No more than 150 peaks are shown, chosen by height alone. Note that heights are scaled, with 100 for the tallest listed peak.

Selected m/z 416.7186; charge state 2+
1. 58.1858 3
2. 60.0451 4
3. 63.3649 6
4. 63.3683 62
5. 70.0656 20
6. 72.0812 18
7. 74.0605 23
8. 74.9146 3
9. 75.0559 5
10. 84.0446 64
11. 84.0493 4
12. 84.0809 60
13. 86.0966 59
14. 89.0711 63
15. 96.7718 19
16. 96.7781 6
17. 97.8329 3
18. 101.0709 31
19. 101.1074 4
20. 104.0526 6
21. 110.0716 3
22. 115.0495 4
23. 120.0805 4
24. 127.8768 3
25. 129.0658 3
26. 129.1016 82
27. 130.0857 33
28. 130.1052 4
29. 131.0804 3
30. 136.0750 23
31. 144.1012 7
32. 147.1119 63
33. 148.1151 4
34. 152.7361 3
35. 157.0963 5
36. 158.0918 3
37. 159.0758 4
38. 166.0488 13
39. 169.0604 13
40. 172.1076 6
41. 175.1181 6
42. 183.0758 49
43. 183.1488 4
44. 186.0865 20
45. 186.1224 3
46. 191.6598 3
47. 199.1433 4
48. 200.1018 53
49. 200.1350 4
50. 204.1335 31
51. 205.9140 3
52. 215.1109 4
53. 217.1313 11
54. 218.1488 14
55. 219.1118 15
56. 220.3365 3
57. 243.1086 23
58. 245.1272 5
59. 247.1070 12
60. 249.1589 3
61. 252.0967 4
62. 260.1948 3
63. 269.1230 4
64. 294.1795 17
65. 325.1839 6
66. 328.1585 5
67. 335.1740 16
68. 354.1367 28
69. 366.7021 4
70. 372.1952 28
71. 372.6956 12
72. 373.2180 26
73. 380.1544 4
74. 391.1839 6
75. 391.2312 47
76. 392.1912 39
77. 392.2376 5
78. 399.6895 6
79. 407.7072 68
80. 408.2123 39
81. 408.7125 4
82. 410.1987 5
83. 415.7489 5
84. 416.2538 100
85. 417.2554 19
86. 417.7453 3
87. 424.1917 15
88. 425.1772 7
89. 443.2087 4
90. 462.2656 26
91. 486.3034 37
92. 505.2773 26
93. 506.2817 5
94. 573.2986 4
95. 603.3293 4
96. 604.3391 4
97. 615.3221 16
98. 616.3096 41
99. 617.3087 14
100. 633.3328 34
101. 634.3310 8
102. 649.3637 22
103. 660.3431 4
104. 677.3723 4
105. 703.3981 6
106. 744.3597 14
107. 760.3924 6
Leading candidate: AQQLGMGK
Est. probability: 0.99
Modified residues: none | Calculated mass: 831.4273 Da | Backbone bonds with an ion: 6 of 7 | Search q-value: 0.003 | Measured neutral mass: 831.423 Da
Ion assignments: 147.1119 -> y1 | 204.1335 -> y2 | 335.1740 -> y3 | 392.1912 -> y4 | 505.2773 -> y5 | 633.3328 -> y6 | 200.1018 -> b2 | 328.1585 -> b3 | 129.1016 -> y1-H2O | 130.0857 -> y1-NH3 | 186.1224 -> y2-H2O | 616.3096 -> y6-NH3 | 744.3597 -> y7-NH3 | 183.0758 -> b2-NH3 | 172.1076 -> a2 | 407.7072 -> parent-H2O(2+) | 84.0446 -> imm Q-NH3 | 84.0809 -> imm K-NH3 | 86.0966 -> imm L/I | 101.0709 -> imm Q | 101.1074 -> imm K | 104.0526 -> imm M | 130.1052 -> y1-H2O M+1 | 148.1151 -> y1 M+1 | 408.2123 -> parent-H2O(2+) M+1 | 408.7125 -> parent-H2O(2+) M+2 | 506.2817 -> y5 M+1 | 617.3087 -> y6-NH3 M+1 | 634.3310 -> y6 M+1

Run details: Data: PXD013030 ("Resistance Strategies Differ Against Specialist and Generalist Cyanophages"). Conditions of this sample: organism: Synechococcus; treatment: cyanophage infection. Enzyme used for proteolysis: trypsin. MS/MS on Q Exactive, fragmentation by HCD.